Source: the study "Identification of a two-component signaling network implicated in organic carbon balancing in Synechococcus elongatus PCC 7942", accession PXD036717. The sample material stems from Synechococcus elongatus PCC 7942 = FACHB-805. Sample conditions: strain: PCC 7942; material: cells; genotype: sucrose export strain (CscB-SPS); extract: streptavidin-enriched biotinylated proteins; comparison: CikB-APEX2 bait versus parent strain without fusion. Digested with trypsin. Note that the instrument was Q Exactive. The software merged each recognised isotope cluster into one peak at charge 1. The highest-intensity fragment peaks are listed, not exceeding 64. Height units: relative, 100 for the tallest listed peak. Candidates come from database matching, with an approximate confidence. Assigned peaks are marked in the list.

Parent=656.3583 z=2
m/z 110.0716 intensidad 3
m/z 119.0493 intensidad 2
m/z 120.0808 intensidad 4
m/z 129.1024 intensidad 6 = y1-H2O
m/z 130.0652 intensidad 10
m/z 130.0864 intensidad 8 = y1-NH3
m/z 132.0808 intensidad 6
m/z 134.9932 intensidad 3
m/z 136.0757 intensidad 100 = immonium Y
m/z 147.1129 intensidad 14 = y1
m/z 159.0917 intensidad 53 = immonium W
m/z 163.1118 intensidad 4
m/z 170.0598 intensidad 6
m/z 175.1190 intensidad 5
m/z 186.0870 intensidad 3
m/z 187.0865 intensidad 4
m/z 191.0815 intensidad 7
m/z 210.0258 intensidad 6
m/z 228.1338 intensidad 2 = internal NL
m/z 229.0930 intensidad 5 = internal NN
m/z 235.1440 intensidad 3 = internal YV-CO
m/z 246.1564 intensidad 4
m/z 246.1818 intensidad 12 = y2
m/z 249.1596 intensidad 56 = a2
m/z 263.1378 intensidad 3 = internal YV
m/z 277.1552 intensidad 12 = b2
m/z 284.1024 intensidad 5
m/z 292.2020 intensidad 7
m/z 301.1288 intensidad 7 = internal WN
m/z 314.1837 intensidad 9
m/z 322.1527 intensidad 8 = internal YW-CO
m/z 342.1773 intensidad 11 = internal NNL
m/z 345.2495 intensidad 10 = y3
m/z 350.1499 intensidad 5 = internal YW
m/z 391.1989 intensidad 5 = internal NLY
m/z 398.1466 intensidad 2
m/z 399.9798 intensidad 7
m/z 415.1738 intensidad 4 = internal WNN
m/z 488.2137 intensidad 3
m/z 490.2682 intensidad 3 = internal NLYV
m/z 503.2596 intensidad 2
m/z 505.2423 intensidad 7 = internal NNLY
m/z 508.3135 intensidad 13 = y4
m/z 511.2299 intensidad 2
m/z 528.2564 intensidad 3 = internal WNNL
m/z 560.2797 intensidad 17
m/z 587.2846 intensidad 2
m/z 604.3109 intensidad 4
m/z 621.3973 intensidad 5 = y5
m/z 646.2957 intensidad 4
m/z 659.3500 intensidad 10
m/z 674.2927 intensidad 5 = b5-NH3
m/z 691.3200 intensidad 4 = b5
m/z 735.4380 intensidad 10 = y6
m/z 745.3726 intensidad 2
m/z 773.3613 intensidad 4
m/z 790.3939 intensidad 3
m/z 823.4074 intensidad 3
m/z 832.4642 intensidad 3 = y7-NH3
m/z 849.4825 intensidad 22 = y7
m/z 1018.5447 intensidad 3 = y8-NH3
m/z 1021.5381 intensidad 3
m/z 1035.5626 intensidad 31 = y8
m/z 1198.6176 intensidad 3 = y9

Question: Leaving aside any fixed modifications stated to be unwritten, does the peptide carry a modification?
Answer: None to report.

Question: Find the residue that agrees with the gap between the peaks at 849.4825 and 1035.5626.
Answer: The step is 186.0801; tryptophan (W) has residue mass 186.0793 and matches it.

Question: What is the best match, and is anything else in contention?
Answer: LYWNNLYVVK, 99%

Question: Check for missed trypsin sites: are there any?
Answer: No missed sites.

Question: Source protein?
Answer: Phycobiliprotein ApcE (apcE, P28035, Synechococcus sp.), residues 597 to 606.